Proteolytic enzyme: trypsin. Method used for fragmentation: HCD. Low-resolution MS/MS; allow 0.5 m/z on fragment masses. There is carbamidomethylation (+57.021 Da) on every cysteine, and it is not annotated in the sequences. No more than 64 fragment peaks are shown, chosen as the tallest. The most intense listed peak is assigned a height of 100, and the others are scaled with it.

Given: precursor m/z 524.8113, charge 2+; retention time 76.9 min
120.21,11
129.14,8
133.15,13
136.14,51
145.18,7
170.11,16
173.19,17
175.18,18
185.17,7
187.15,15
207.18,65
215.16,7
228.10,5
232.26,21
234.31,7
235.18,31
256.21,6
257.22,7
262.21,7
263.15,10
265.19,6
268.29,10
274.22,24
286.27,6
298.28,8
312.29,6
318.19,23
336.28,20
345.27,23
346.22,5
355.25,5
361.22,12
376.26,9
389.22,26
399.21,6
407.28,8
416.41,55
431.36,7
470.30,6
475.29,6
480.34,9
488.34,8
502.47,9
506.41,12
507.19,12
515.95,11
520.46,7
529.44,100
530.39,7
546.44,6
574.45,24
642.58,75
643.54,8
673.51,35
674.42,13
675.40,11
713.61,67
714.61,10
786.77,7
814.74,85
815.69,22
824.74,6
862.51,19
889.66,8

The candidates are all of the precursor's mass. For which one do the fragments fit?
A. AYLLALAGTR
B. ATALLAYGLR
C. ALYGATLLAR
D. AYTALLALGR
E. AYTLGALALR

AYTALLALGR, candidate D.

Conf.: almost certain, 99%
Explained peaks: 529.44 y5 | 814.74 y8 | 642.58 y6 | 713.61 y7 | 207.18 a2 | 416.41 y4 | 136.14 imm(Y) | 235.18 b2 | 389.22 b4-H2O | 318.19 b3-H2O | 345.27 y3 | 815.69 y8 isotope | 232.26 y2 | 336.28 b3 | 175.18 y1 | 515.95 parent-H2O++ | 714.61 y7 isotope | 502.47 b5-H2O | 407.28 b4 | 643.54 y6 isotope | 215.16 y2-NH3 | 530.39 y5 isotope | 520.46 b5 | 265.19 y5++